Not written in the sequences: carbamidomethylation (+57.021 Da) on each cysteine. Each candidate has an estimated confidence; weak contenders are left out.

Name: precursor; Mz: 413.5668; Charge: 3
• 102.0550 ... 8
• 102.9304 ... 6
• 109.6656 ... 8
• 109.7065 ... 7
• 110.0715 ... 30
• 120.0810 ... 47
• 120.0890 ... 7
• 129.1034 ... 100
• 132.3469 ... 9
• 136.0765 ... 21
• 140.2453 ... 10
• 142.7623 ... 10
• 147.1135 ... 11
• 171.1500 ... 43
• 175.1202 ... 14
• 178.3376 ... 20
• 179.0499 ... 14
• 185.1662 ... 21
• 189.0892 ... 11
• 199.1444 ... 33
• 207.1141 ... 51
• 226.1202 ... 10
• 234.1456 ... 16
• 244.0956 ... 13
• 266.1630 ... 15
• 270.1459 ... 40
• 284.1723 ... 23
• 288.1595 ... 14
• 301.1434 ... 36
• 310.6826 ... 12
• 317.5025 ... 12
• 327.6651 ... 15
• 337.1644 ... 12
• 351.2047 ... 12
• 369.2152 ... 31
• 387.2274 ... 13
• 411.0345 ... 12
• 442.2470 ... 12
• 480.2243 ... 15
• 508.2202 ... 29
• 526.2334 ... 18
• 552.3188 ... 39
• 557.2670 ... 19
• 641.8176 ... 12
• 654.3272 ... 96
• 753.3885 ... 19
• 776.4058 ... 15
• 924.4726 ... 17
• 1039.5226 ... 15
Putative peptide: VVSTVVPDSAHK - 99%
Calculated monoisotopic mass: 1237.6667 Da | Mass error: +9.6 ppm | Bonds covered: 8 of 11 | Species: Homo sapiens | Measured neutral mass: 1237.679 Da
Peaks accounted for: 110.0715 [immonium H], 129.1034 [y1-H2O+], 147.1135 [y1+], 171.1500 [a2+], 199.1444 [b2+], 266.1630 [y2-H2O+], 284.1723 [y2+], 327.6651 [y6++], 369.2152 [b4-H2O+], 387.2274 [b4+], 442.2470 [y4+], 508.2202 [int(PDSAH)], 557.2670 [y5+], 654.3272 [y6+], 753.3885 [y7+]

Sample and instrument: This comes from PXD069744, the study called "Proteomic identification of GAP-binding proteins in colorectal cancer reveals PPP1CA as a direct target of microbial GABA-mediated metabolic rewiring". Organism: Homo sapiens. The protein sample was treated with trypsin for digestion. MS2 spectra: HCD, acquired on Orbitrap Fusion Lumos.